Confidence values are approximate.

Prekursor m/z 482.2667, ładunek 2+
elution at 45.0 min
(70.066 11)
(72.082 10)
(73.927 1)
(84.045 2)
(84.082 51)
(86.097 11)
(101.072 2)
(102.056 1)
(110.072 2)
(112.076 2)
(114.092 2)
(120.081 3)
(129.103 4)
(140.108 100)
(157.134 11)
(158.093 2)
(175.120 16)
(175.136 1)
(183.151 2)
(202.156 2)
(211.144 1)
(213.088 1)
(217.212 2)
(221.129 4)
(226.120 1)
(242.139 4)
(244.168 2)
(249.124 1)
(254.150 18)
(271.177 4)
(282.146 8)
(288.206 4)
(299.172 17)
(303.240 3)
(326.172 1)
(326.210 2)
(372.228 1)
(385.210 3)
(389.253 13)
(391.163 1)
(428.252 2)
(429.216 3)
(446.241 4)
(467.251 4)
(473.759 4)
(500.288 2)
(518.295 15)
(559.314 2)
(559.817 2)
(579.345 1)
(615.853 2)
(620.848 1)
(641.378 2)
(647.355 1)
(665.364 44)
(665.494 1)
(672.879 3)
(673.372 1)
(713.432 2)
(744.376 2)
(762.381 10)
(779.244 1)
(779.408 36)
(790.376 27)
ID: K[Propionyl]NFETLR, 0.85; anything else, 0.15
PTMs: propionylation on K1; Chemical formula: C43H70N12O13; Theoretical neutral mass: 962.5185 Da; Mass error: +0.3 ppm; Matched intensity: 43%; Bond coverage: 6 of 6; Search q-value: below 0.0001; From protein: Protein PBDC1 (PBDC1, Q9BVG4); Residues: 77-83; Species: Homo sapiens; Residues whose order the peaks leave open: none
Peak assignments:
84.045: imm. E-H2O
86.097: imm. L/I
102.056: imm. E
120.081: imm. F
157.134: a1
158.093: y1-NH3
175.120: y1
271.177: a2
282.146: b2-NH3
288.206: y2
299.172: b2
372.228: y3-NH3
389.253: y3
391.163: int(NFE)
429.216: b3-NH3
446.241: b3
473.759: precursor-NH3 2+
500.288: y4-H2O
518.295: y4
647.355: y5-H2O
665.364: y5
762.381: y6-NH3
779.408: y6

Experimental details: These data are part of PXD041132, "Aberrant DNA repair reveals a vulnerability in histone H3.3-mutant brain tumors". The biological material was derived from Homo sapiens. The protease here was trypsin. The spectra come from Q Exactive HF, and fragmentation was by HCD.